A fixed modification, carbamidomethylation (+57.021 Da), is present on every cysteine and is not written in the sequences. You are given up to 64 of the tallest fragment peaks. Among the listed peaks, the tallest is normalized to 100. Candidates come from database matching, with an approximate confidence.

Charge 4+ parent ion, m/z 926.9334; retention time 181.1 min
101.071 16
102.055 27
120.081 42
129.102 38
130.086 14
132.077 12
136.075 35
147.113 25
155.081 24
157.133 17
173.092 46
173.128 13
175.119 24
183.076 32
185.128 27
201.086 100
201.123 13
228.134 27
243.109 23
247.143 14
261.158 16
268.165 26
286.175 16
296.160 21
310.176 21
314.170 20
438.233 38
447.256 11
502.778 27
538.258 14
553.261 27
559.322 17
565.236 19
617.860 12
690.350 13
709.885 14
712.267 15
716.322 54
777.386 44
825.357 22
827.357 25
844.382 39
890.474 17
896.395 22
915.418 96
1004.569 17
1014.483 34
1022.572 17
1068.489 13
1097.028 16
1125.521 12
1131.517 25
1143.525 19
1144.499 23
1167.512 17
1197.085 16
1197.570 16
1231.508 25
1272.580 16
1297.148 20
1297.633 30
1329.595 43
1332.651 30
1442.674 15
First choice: EAINQGM(ox)DEELERDEKVFLLGEEVAQYDGAYK
Conf.: fairly confident
Chemical formula: C160H246N40O59S
Monoisotopic mass: 3703.7200 Da
Intensity explained: 65%
Protein's organism: Mus musculus
Stretches of unproven order: E1-A2, N4-E12, R13-L19, G29-A30
Fragment annotation:
101.071 immonium Q
102.055 a1
120.081 immonium F
129.102 y1-H2O
130.086 y1-NH3
136.075 immonium Y
147.113 y1
157.133 internal AI-CO
173.092 a2
183.076 b2-H2O
185.128 internal AI
201.086 b2
228.134 internal IN
243.109 internal NQ
247.143 internal VF
261.158 internal FL
286.175 a3
296.160 b3-H2O
310.176 y2
314.170 b3
438.233 y4
538.258 b5-H2O
553.261 y5
716.322 y6
777.386 y20^3
827.357 y7-NH3
844.382 y7
915.418 y8
1014.483 y9
1125.521 y10-H2O
1143.525 y10
1272.580 y11
1329.595 y12
1442.674 y13

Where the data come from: Organisms in this study: Homo sapiens and Mus musculus. Conditions of this sample: material: heart; time: adult (90 days); extract: mitochondria-enriched protein extract. Protein cleavage by trypsin. Measurements were performed with Q Exactive as the instrument.